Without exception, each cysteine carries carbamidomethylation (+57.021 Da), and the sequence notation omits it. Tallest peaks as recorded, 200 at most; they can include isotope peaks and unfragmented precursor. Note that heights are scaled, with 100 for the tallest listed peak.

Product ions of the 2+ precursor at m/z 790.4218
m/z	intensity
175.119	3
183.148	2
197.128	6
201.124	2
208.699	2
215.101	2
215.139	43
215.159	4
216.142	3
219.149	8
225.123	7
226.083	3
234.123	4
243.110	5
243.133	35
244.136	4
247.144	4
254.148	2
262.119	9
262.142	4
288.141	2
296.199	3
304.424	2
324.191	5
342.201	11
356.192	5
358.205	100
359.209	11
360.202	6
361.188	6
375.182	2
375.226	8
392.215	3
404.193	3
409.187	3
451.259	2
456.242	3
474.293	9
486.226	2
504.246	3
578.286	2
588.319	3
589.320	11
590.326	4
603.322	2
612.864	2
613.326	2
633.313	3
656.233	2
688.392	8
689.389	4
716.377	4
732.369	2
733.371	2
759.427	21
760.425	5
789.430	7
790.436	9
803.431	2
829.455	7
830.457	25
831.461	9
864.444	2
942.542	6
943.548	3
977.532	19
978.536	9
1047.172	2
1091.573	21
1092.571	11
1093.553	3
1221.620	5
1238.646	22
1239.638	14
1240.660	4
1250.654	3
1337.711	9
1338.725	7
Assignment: EIVFNFAAVDVLDK
Match probability: 99%
Modified residues: none
Molecular formula: C74H114N16O22
Error: -0.2 ppm
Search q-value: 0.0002
Protein: Ribulose bisphosphate carboxylase large chain (rbcL, Q3C1J4)
Protein positions: 464-477
Neutral mass: 1578.829 Da
Interpreted peaks: [(215.101, "internal VD"), (215.139, "a2"), (216.142, "a2 M+1"), (219.149, "internal VF-CO"), (225.123, "b2-H2O"), (234.123, "internal FN-CO"), (243.133, "b2"), (244.136, "b2 M+1"), (247.144, "internal VF"), (262.119, "internal FN"), (262.142, "y2"), (324.191, "b3-H2O"), (342.201, "b3"), (358.205, "y3-NH3"), (359.209, "y3-NH3 M+1"), (361.188, "internal VFN"), (375.226, "y3"), (404.193, "internal NFAA"), (409.187, "internal FNF"), (474.293, "y4"), (589.320, "y5"), (590.326, "y5 M+1"), (603.322, "b5"), (688.392, "y6"), (689.389, "y6 M+1"), (732.369, "b6-H2O"), (733.371, "b6-NH3"), (759.427, "y7"), (760.425, "y7 M+1"), (830.457, "y8"), (831.461, "y8 M+1"), (977.532, "y9"), (978.536, "y9 M+1"), (1091.573, "y10"), (1092.571, "y10 M+1"), (1221.620, "y11-NH3"), (1238.646, "y11"), (1337.711, "y12"), (1338.725, "y12 M+1")]

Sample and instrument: Sample: Nicotiana benthamiana. Recorded for this sample: material: leaf; treatment: biotin labelling; time: 30 min; extract: streptavidin enrichment of biotinylated proteins. Enzyme: trypsin. Tandem mass spectra were obtained on Q Exactive by means of HCD fragmentation.